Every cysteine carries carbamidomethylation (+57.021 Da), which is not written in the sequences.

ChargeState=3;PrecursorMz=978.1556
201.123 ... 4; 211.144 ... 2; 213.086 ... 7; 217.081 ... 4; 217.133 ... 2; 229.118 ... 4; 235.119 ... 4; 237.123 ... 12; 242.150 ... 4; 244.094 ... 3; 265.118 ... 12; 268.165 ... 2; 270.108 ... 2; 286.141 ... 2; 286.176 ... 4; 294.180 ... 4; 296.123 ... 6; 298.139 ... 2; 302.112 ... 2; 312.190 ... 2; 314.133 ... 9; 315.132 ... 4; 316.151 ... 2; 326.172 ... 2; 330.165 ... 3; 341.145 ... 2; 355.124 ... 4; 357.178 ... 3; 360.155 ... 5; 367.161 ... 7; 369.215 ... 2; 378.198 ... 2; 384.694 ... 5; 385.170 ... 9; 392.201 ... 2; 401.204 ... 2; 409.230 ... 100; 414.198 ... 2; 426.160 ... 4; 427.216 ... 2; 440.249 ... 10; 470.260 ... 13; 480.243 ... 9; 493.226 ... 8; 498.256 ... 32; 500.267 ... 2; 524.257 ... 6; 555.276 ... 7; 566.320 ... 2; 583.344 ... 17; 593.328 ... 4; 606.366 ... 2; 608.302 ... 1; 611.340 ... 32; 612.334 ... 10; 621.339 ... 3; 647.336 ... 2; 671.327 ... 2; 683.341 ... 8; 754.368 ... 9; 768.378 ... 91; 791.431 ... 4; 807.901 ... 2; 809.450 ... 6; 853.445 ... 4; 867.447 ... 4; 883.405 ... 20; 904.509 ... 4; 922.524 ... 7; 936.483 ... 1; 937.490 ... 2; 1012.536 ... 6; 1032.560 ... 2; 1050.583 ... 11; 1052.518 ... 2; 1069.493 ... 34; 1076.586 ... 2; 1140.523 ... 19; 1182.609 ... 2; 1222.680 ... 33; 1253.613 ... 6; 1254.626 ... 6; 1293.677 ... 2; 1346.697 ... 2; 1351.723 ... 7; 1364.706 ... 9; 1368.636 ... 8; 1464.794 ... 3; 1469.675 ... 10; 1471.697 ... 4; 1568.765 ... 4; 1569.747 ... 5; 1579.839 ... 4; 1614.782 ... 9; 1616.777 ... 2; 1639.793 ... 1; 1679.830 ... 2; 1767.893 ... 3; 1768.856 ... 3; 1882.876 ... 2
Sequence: LPDTALPTLQN[+0.9840]GAAVTDLAWDPFDPHR (confidence 0.98)
Molecular formula: C132H198N34O42
Theoretical neutral mass: 2931.4403 Da
Matched intensity: 75%
Protein match: Coronin-7 (CORO7, P57737)
Species: Homo sapiens
Observed mass: 2931.445 Da
Fragment annotation:
- 409.230: y3+
- 768.378: y6+
- 1069.493: y8+
- 498.256: b5+
- 611.340: b6+
- 883.405: y7+
- 1140.523: y9+
- 583.344: a6+
- 470.260: a5+
- 1050.583: b10+
- 1469.675: y12+
- 440.249: int. PTLQ
- 1364.706: b14+
- 314.133: int. PDT
- 480.243: b5-H2O+
- 385.170: int. PDTA
- 1368.636: y11+
- 922.524: b9+
- 213.086: int. PD
- 555.276: int. PTLQN[+0.9840]
- 809.450: b8+
- 296.123: int. PDT-H2O
- 524.257: y4+
- 1254.626: y10+ 13C
- 1253.613: y10+
- 384.694: y6++
- 360.155: int. DPF
- 294.180: int. LPT-H2O
- 235.119: int. PH
- 593.328: b6-H2O+
- 217.081: int. DT
- 229.118: int. DL
- 904.509: b9-H2O+
- 201.123: int. VT
- 791.431: b8-H2O+
- 315.132: int. N[+0.9840]GAA
- 242.150: int. LQ
- 286.176: int. TAL
- 1568.765: y13+
- 330.165: int. TDL
- 244.094: int. QN[+0.9840]
- 357.178: int. LQN[+0.9840]
- 211.144: b2+
- 1882.876: y17+
- 298.139: int. VTD-H2O
- 1293.677: b13+
- 316.151: int. VTD
- 392.201: y3-NH3+
- 401.204: int. DTAL
- 268.165: int. TAL-H2O
- 427.216: b4+
- 312.190: int. LPT
- 671.327: y5+
- 326.172: b3+
- 302.112: int. WD
- 1346.697: b14-H2O+
- 414.198: int. LQN[+0.9840]G
- 1639.793: y14+

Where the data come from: The sample was obtained from Homo sapiens. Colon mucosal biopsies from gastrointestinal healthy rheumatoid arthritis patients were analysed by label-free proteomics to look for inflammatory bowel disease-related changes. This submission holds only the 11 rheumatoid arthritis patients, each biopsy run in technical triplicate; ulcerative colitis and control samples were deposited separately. Sample conditions: material: colon mucosa biopsy; clinical group: rheumatoid arthritis, gastrointestinal healthy; method: label-free LC-MS/MS, Q Exactive Plus, positive DDA. Peptides were generated by digestion with trypsin. The method of fragmentation was HCD.